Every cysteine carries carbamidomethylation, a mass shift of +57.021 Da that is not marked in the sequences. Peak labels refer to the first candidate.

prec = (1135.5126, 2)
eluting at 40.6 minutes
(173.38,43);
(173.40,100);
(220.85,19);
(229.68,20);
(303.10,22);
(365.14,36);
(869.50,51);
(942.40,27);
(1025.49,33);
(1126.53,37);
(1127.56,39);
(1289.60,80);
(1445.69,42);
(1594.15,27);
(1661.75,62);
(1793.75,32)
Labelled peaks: 365.14 is b3+, 1025.49 is y9+, 1126.53 is y10+, 1289.60 is y11+, 1445.69 is y13+, 1661.75 is y15+
Candidate sequences:
- SYNLMDTGVYTFEVDTDATK (probable, 90%)
Modifications: none | Intensity explained: 43% | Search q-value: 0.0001 | Source protein: Large ribosomal subunit protein uL23 (rplW, A0A0D8FXM9) | Taxon: Ferrimicrobium acidiphilum | Neutral mass: 2269.011 Da

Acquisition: Species: Ferrimicrobium acidiphilum DSM 19497. The digest was prepared with trypsin. Tandem mass spectra were obtained on Orbitrap Fusion by means of HCD fragmentation.